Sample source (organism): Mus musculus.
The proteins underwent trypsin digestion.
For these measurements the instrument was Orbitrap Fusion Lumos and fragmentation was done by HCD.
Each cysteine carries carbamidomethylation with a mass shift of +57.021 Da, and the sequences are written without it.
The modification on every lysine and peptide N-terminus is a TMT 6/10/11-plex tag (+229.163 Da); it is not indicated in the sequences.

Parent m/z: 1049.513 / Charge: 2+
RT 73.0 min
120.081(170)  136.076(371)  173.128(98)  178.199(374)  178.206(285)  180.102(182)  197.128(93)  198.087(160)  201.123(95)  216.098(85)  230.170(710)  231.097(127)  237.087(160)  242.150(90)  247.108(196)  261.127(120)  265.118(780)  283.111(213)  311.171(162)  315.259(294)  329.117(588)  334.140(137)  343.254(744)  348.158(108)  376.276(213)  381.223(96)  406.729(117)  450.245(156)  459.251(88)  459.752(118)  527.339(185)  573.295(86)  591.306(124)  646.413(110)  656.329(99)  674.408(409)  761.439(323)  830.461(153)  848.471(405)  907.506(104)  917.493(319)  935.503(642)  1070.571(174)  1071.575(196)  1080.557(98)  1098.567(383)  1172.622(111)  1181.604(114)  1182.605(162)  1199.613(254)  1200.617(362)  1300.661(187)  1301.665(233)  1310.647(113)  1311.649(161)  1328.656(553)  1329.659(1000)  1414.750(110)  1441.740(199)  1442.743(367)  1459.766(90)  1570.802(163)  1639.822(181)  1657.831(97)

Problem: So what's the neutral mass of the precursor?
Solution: Multiplying (m/z − 1.00728) by 2 gives a neutral mass of 2097.011 Da.

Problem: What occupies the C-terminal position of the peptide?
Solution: Tyrosine, Y.

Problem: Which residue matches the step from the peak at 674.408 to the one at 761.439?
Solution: Between the peaks lies a gap of 87.031, matching serine (S), for which the residue mass is 87.032.

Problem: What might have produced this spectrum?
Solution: LPSFSSSYTELQSIM[+15.9949]Y
Estimated probability: 99%

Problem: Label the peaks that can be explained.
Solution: y2 329.117, b1 343.254, b3 527.339, b4 674.408, b5 761.439, b6 848.471, b7 935.503, b8 1098.567, b9 1199.613, b10 1328.656, b11 1441.740, y2-CH4SO 265.118, b6-H2O 830.461, b7-H2O 917.493, b8-H2O 1080.557, b9-H2O 1181.604, b10-H2O 1310.647, a1 315.259, a4 646.413, a7 907.506, a8 1070.571, a10 1300.661, int(SI-CO) 173.128, int(QS-H2O) 198.087, int(SI) 201.123, int(QS) 216.098, int(TE) 231.097, int(LQ) 242.150, int(IM[+15.9949]) 261.127, int(SIM[+15.9949]) 348.158, immonium F 120.081, immonium Y 136.076, intact tag 230.170, a8 M+1 1071.575, b9-H2O M+1 1182.605, b9 M+1 1200.617, a10 M+1 1301.665, b10-H2O M+1 1311.649

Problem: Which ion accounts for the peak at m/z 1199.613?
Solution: What appears at m/z 1199.613 is b9, namely the first 9 residues (LPSFSSSYT), charge 1+.

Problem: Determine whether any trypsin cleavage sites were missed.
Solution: No.

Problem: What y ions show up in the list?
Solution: y2.